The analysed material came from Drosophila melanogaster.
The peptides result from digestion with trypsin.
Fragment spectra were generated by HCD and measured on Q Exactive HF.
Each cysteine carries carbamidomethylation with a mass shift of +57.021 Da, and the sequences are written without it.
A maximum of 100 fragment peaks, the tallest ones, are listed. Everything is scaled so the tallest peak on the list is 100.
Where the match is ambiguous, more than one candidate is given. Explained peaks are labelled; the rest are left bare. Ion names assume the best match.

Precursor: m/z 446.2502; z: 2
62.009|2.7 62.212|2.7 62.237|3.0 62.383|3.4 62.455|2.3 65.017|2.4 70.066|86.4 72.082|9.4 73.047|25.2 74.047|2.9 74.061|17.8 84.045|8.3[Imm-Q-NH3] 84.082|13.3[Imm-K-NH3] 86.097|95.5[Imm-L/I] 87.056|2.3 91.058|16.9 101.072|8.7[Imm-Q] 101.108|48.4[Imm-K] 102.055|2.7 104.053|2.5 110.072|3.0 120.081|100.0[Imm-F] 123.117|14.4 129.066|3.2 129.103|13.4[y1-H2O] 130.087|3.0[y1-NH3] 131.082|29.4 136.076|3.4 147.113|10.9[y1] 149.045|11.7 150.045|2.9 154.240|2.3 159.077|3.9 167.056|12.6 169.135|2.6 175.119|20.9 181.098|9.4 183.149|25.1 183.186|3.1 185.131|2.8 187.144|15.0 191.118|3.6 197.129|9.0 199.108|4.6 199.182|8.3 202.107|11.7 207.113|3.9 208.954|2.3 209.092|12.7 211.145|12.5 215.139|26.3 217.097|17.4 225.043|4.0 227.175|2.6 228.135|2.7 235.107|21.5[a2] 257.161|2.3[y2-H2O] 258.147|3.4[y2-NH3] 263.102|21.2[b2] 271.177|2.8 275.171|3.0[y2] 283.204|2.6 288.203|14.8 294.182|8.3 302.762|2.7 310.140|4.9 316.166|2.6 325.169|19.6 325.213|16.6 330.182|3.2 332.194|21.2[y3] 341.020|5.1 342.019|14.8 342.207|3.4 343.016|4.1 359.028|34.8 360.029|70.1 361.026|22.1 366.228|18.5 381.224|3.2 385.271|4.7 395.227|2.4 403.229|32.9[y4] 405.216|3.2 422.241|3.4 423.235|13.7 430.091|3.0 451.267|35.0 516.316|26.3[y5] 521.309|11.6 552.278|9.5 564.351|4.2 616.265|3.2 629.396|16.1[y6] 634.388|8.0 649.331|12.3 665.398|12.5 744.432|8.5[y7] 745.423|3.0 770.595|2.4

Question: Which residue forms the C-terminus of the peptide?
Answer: K, lysine.

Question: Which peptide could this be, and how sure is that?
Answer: FDIIAGQK - very high, 99%

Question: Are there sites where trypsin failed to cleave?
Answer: No.